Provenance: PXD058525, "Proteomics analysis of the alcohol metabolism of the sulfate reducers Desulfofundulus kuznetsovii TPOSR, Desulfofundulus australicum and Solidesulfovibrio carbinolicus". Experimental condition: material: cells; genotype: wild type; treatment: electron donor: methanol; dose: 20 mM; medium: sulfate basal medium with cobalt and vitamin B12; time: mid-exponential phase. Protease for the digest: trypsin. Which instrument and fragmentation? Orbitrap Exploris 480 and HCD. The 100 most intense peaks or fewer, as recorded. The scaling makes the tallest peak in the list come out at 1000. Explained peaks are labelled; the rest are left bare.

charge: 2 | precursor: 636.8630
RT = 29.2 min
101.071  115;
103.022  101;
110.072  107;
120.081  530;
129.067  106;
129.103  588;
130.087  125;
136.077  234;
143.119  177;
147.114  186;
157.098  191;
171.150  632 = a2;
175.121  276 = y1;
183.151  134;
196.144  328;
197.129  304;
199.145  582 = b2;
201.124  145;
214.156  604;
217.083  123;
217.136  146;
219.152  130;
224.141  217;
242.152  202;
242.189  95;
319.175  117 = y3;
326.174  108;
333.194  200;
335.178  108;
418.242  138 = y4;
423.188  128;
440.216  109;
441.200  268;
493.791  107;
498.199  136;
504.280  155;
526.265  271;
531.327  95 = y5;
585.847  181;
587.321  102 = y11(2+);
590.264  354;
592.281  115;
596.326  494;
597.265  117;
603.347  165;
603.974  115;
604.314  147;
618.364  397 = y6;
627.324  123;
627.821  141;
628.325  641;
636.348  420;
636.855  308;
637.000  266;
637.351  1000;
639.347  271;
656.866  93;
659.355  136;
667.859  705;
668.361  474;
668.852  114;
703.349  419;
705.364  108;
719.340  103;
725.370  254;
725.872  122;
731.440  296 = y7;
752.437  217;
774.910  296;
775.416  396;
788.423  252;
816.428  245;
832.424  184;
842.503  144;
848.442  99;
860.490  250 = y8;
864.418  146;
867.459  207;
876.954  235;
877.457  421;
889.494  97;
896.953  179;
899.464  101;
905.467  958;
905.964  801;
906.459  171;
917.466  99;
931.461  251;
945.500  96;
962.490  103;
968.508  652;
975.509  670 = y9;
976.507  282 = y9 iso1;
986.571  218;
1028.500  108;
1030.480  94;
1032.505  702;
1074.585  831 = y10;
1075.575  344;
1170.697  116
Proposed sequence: VVVDEISLVGSR
How sure: near certain
Elemental formula: C55H97N15O19
Precursor mass error: +2.3 ppm
Bond coverage: 10 of 11
Protein match: Dehydrogenase (C3Y92_11375, A0A4P6HR96)
Position in protein: 265-276
Measured neutral mass: 1271.711 Da
Order not shown by the fragments: G10-S11